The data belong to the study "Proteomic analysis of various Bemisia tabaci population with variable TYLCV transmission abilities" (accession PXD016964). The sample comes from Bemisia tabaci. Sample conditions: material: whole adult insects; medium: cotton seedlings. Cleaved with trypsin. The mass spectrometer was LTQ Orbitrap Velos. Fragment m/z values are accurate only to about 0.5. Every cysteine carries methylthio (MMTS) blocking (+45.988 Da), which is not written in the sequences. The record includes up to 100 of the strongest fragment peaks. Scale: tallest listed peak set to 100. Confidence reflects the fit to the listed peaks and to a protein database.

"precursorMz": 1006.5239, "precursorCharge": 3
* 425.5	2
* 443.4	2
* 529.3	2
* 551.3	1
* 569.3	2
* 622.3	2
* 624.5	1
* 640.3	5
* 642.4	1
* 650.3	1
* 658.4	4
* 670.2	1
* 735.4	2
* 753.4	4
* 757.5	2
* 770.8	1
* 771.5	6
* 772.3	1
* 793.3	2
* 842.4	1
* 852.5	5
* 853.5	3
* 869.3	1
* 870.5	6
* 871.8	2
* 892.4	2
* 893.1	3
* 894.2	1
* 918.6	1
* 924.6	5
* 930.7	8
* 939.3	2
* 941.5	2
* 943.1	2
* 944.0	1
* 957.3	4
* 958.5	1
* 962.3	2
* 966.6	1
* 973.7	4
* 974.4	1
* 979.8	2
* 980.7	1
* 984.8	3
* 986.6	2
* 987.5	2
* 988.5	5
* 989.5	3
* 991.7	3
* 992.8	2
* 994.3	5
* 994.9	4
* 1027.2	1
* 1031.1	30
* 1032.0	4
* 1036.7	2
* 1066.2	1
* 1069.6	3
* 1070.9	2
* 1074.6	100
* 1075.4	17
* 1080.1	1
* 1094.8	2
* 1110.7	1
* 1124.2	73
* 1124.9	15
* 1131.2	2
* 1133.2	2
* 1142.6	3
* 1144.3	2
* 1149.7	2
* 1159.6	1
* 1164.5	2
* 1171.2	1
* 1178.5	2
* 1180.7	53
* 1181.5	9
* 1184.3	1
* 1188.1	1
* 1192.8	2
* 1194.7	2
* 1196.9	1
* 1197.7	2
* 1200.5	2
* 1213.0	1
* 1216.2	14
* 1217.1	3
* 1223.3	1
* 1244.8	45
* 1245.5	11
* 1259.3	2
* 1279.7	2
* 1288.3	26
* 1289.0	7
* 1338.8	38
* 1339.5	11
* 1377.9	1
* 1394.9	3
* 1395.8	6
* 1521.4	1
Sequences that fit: {"EVITSGALVSDDLVVELISANLEKPECK": "99%"}
From protein: Adenylate kinase (Ak2, A0A9P0AIY4)
Residues: 68-95
Taxon: Bemisia tabaci
Order not shown by the fragments: E1-V2, T4-S5, D12-K28
Peak assignments: 640.3: b7-H2O, 658.4: b7, 753.4: b8-H2O, 771.5: b8, 772.3: b8 M+1, 852.5: b9-H2O, 870.5: b9, 930.7: y26+++, 973.7: y17++, 988.5: y8-H2O, 1031.1: y18++, 1074.6: y19++, 1124.2: y20++, 1180.7: y21++, 1216.2: y22++, 1244.8: y23++, 1288.3: y24++ or b25-H2O++, 1338.8: y25++